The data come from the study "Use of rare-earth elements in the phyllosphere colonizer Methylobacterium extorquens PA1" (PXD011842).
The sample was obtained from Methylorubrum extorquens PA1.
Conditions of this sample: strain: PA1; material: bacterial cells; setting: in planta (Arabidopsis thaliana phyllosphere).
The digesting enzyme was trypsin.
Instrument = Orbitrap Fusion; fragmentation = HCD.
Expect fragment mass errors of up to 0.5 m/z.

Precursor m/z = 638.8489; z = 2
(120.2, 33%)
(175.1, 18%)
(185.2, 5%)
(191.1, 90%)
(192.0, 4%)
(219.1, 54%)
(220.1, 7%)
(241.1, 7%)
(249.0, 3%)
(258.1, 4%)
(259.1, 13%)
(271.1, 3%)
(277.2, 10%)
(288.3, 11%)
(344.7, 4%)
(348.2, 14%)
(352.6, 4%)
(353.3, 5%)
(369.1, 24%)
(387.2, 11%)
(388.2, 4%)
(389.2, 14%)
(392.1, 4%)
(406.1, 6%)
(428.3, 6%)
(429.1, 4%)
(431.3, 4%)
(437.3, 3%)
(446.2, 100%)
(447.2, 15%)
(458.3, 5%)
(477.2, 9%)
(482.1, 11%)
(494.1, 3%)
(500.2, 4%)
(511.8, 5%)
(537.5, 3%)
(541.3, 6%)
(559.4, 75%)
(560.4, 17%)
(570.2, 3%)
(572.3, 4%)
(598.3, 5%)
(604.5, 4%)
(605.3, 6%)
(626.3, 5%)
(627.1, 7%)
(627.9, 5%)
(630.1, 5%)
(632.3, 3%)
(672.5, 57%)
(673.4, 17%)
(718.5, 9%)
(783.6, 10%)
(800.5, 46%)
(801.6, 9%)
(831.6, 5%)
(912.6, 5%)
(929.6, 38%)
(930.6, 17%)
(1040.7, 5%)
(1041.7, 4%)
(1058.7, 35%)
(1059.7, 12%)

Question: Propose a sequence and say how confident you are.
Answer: AFEEQLLGTLR
How sure: near certain
Not ruled out: n/a

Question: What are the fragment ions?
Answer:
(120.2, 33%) Imm-F
(175.1, 18%) y1
(185.2, 5%) none
(191.1, 90%) a2
(192.0, 4%) none
(219.1, 54%) b2
(220.1, 7%) none
(241.1, 7%) none
(249.0, 3%) none
(258.1, 4%) none
(259.1, 13%) none
(271.1, 3%) none
(277.2, 10%) none
(288.3, 11%) y2
(344.7, 4%) none
(348.2, 14%) b3
(352.6, 4%) none
(353.3, 5%) none
(369.1, 24%) none
(387.2, 11%) none
(388.2, 4%) none
(389.2, 14%) y3
(392.1, 4%) none
(406.1, 6%) none
(428.3, 6%) y4-H2O
(429.1, 4%) none
(431.3, 4%) none
(437.3, 3%) none
(446.2, 100%) y4
(447.2, 15%) y4 M+1
(458.3, 5%) none
(477.2, 9%) b4
(482.1, 11%) none
(494.1, 3%) none
(500.2, 4%) none
(511.8, 5%) none
(537.5, 3%) none
(541.3, 6%) y5-H2O
(559.4, 75%) y5
(560.4, 17%) y5 M+1
(570.2, 3%) none
(572.3, 4%) none
(598.3, 5%) none
(604.5, 4%) none
(605.3, 6%) b5
(626.3, 5%) none
(627.1, 7%) none
(627.9, 5%) none
(630.1, 5%) none
(632.3, 3%) none
(672.5, 57%) y6
(673.4, 17%) y6 M+1
(718.5, 9%) b6
(783.6, 10%) y7-NH3
(800.5, 46%) y7
(801.6, 9%) y7 M+1
(831.6, 5%) b7
(912.6, 5%) y8-NH3
(929.6, 38%) y8
(930.6, 17%) y8 M+1
(1040.7, 5%) y9-H2O
(1041.7, 4%) none
(1058.7, 35%) y9
(1059.7, 12%) y9 M+1

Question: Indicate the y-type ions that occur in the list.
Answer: y1, y2, y3, y4, y5, y6, y7, y8 and y9.

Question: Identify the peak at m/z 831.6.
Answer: Ion b7 is the peak at m/z 831.6: the first 7 residues (AFEEQLL), charge 1+.